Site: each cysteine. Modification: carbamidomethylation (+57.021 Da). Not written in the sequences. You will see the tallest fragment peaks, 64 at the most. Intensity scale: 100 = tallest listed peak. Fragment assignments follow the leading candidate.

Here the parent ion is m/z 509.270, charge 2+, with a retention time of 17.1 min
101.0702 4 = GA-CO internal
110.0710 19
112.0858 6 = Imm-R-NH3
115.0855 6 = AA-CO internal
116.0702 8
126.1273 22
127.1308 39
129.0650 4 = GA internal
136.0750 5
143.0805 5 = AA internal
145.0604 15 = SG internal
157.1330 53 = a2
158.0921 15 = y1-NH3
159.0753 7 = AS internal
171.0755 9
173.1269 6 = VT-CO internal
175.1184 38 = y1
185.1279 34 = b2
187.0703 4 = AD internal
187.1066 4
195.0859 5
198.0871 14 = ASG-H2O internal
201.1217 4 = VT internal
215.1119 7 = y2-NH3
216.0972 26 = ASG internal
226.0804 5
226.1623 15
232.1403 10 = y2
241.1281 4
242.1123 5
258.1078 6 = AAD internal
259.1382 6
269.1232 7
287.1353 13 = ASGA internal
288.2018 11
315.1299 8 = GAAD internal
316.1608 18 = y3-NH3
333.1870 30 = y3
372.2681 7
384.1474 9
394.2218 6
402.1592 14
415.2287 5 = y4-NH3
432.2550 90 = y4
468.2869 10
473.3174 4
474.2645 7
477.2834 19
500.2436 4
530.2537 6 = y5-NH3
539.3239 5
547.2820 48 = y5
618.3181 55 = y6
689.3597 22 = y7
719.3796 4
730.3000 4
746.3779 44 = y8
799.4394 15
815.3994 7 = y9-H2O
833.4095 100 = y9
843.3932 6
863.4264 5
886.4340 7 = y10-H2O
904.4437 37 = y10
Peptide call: LASGAADVTGR
Estimated confidence: firm
Elemental formula: C41H72N14O16
Calculated mass: 1016.5251 Da
Intensity explained: 73%
Bond coverage: 10 of 10
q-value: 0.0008
Source protein: Polyketide synthase (A0A1U9Y7T8)
Protein's organism: Actinosynnema pretiosum
Observed mass: 1016.525 Da
Stretches of unproven order: none

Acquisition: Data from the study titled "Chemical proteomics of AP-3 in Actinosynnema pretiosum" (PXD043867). The sample comes from Actinosynnema pretiosum. The study asks which proteins of the ansamitocin P-3 (AP-3) producer Actinosynnema pretiosum bind its own product. Cell lysates were photo-crosslinked with an AP-3-derived diazirine-alkyne probe (QG-YNE) or a control probe lacking AP-3 (dead-YNE), enriched on streptavidin, and compared by TMT 2-plex in three assays with different UV exposure times. Digestion was done with trypsin. Fragmentation by HCD; spectra measured on Orbitrap Fusion Lumos.